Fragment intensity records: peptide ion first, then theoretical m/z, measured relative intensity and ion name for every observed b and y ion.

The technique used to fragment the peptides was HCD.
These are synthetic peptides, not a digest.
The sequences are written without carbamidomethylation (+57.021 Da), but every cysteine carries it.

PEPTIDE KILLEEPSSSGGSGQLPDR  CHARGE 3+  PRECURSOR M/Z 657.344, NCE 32
175.119 / 28 "y1"
194.103 / 3 "y3^2"
242.186 / 4 "b2"
250.645 / 2 "y4^2"
290.146 / 5 "y2"
343.185 / 1 "y6^2"
355.270 / 10 "b3"
363.723 / 1 "b6^2"
386.701 / 2 "y7^2"
387.199 / 100 "y3"
412.250 / 2 "b7^2"
443.723 / 1 "y9^2"
455.766 / 1 "b8^2"
468.354 / 12 "b4"
487.239 / 2 "y10^2"
500.283 / 49 "y4"
597.397 / 19 "b5"
622.797 / 10 "y13^2"
628.341 / 18 "y5"
685.363 / 58 "y6"
726.440 / 55 "b6"
772.395 / 28 "y7"
823.492 / 3 "b7"
829.416 / 37 "y8"
886.438 / 58 "y9"
910.524 / 14 "b8"
973.470 / 28 "y10"
997.556 / 9 "b9"
1060.502 / 14 "y11"
1084.589 / 6 "b10"
1141.610 / 4 "b11"
1147.534 / 10 "y12"
1198.631 / 5 "b12"
1244.587 / 4 "y13"
1285.663 / 1 "b13"
1342.685 / 2 "b14"
1470.743 / 1 "b15"

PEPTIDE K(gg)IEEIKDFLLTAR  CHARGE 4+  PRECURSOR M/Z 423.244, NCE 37
174.106 / 3 "y3^2"
175.119 / 42 "y1"
246.156 / 23 "y2"
347.204 / 100 "y3"
356.229 / 7 "b2"
460.288 / 50 "y4"
482.285 / 2 "y8^2"
485.272 / 8 "b3"
485.764 / 9 "b7^2"
559.298 / 4 "b8^2"
573.372 / 4 "y5"
614.314 / 7 "b4"
720.440 / 6 "y6"
727.398 / 11 "b5"
835.467 / 10 "y7"
855.493 / 2 "b6"
963.562 / 3 "y8"
970.520 / 6 "b7"
1117.589 / 2 "b8"

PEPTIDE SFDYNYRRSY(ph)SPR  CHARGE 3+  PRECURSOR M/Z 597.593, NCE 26
175.119 / 3 "y1"
235.108 / 14 "b2"
350.135 / 10 "b3"
423.187 / 4 "y6^2"
501.237 / 5 "y7^2"
551.757 / 5 "b8^2"
582.769 / 8 "y8^2"
595.273 / 3 "b9^2"
639.791 / 14 "y9^2"
689.265 / 3 "y5"
721.322 / 30 "y10^2"
760.304 / 1 "b11^2"
778.836 / 100 "y11^2"
852.370 / 4 "y12^2"

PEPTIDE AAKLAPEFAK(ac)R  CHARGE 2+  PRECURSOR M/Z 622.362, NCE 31
143.081 / 2 "b2"
175.119 / 4 "y1"
271.176 / 9 "b3"
384.261 / 28 "b4"
395.216 / 3 "y6^2"
416.262 / 2 "y3"
430.735 / 1 "y7^2"
455.298 / 25 "b5"
551.324 / 13 "y9^2"
563.330 / 6 "y4"
586.843 / 2 "y10^2"
692.373 / 2 "y5"
789.425 / 100 "y6"
860.462 / 59 "y7"
973.547 / 37 "y8"
1101.641 / 2 "y9"

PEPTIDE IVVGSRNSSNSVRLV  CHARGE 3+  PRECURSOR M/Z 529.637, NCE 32
213.160 / 10 "b2"
609.831 / 2 "y11^2"
638.342 / 26 "y12^2"
678.871 / 3 "b13^2"
687.876 / 100 "y13^2"
737.410 / 17 "y14^2"

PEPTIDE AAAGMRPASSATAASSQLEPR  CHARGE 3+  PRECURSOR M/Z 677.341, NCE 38
143.081 / 26 "b2"
175.119 / 25 "y1"
214.119 / 8 "b3"
271.140 / 2 "b4"
272.172 / 100 "y2"
401.214 / 9 "y3"
450.721 / 2 "b10^2"
514.298 / 21 "y4"
536.764 / 6 "b12^2"
558.282 / 10 "b6"
642.357 / 14 "y5"
726.372 / 3 "b8"
729.389 / 28 "y6"
813.404 / 11 "b9"
815.404 / 2 "b18^2"
816.421 / 58 "y7"
887.458 / 44 "y8"
900.436 / 19 "b10"
908.952 / 2 "y18^2"
944.471 / 13 "y19^2"
958.495 / 21 "y9"
971.473 / 21 "b11"
1059.543 / 10 "y10"
1072.520 / 10 "b12"
1143.557 / 6 "b13"
1214.595 / 3 "b14"

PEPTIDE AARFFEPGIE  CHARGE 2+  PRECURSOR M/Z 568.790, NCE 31
148.060 / 47 "y1"
261.145 / 15 "y2"
299.183 / 4 "b3"
318.166 / 2 "y3"
361.685 / 2 "b6^2"
410.211 / 7 "b7^2"
415.219 / 43 "y4"
438.722 / 19 "b8^2"
446.251 / 2 "b4"
495.264 / 10 "b9^2"
544.261 / 1 "y5"
593.319 / 10 "b5"
722.362 / 75 "b6"
819.415 / 1 "b7"
876.436 / 100 "b8"
989.520 / 24 "b9"

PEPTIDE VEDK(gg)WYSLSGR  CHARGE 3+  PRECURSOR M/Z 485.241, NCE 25
175.119 / 3 "y1"
216.632 / 1 "y4^2"
229.118 / 18 "b2"
232.140 / 5 "y2"
260.148 / 3 "y5^2"
319.172 / 37 "y3"
341.680 / 5 "y6^2"
344.145 / 1 "b3"
386.685 / 6 "b5^2"
432.257 / 31 "y4"
468.217 / 7 "b6^2"
511.733 / 2 "b7^2"
519.289 / 100 "y5"
555.788 / 4 "y8^2"
586.283 / 5 "b4"
611.791 / 2 "b9^2"
613.302 / 10 "y9^2"
640.301 / 1 "b10^2"
677.823 / 4 "y10^2"
682.352 / 26 "y6"
772.362 / 17 "b5"
868.431 / 11 "y7"
935.426 / 4 "b6"
1022.458 / 5 "b7"

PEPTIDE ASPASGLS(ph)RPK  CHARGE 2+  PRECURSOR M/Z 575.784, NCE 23
159.076 / 3 "b2"
244.166 / 2 "y2"
256.129 / 3 "b3"
327.166 / 3 "b4"
400.267 / 3 "y3"
414.198 / 2 "b5"
496.750 / 100 "y9^2"
540.266 / 6 "y10^2"
584.304 / 2 "b7"
737.371 / 4 "y6"
824.403 / 7 "y7"
895.440 / 2 "y8"
907.403 / 2 "b9"
992.492 / 5 "y9"

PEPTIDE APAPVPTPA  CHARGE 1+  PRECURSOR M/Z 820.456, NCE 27
169.097 / 5 "b2"
187.108 / 43 "y2"
240.134 / 8 "b3"
288.155 / 2 "y3"
337.187 / 9 "b4"
385.208 / 66 "y4"
436.255 / 100 "b5"
484.277 / 2 "y5"
533.308 / 4 "b6"
581.329 / 56 "y6"
634.356 / 39 "b7"
652.366 / 11 "y7"
731.409 / 1 "b8"
749.419 / 7 "y8"

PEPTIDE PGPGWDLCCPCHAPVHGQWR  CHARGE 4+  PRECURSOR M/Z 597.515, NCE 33
155.081 / 34 "b2"
175.119 / 13 "y1"
252.134 / 3 "b3"
309.156 / 10 "b4"
342.172 / 26 "y5^2"
361.198 / 4 "y2"
440.233 / 14 "y7^2"
448.884 / 11 "y11^3"
475.751 / 11 "y8^2"
489.257 / 4 "y3"
495.235 / 15 "b5"
502.228 / 4 "y12^3"
544.281 / 28 "y9^2"
546.278 / 63 "y4"
555.571 / 10 "y13^3"
593.266 / 14 "y14^3"
610.262 / 36 "b6"
624.296 / 18 "y10^2"
631.608 / 6 "y15^3"
672.823 / 79 "y11^2"
683.337 / 28 "y5"
693.635 / 3 "y16^3"
712.642 / 8 "y17^3"
723.346 / 14 "b7"
744.993 / 13 "y18^3"
752.838 / 33 "y12^2"
754.797 / 7 "b13^2"
764.000 / 7 "y19^3"
782.406 / 9 "y6"
832.853 / 30 "y13^2"
879.458 / 100 "y7"
883.377 / 6 "b8"
889.395 / 18 "y14^2"
946.909 / 31 "y15^2"
950.495 / 28 "y8"
1039.948 / 8 "y16^2"
1068.459 / 12 "y17^2"
1087.554 / 9 "y9"
1344.638 / 6 "y11"